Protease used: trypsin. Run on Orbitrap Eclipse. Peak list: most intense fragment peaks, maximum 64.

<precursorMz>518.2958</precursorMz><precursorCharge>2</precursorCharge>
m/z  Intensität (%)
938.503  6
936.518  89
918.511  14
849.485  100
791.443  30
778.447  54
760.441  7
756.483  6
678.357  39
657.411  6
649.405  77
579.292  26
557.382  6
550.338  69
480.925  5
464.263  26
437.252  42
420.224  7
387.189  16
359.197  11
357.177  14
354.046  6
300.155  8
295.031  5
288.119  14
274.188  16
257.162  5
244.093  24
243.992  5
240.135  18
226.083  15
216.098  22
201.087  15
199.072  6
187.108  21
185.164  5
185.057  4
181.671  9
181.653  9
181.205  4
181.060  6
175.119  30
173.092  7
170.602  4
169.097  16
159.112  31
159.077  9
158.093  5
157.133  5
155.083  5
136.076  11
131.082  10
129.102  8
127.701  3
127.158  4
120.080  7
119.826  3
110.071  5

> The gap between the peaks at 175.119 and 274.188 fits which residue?
The separation is 99.069, consistent with valine (V) at residue mass 99.068.

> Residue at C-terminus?
Arginine (R)

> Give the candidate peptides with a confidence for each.
VSAEVLYVR
P(correct): 99%

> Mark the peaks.
int SA-CO (131.082), imm Y (136.076), y1-NH3 (158.093), int SA (159.077), a2 (159.112), b2-H2O (169.097), int AE-CO (173.092), y1 (175.119), b2 (187.108), int AE (201.087), b3-H2O (240.135), y2-NH3 (257.162), y2 (274.188), int SAE (288.119), int AEV (300.155), b4 (387.189), y3-NH3 (420.224), y3 (437.252), y4 (550.338), y5 (649.405), y6-H2O (760.441), y6 (778.447), y7 (849.485), y8-H2O (918.511), y8 (936.518)
Further peaks fit a co-eluting peptide: NEIVDAAFR (2+), giving b2 (244.093), b3 (357.177), y4 (464.263), y5 (579.292), y6 (678.357), y7 (791.443)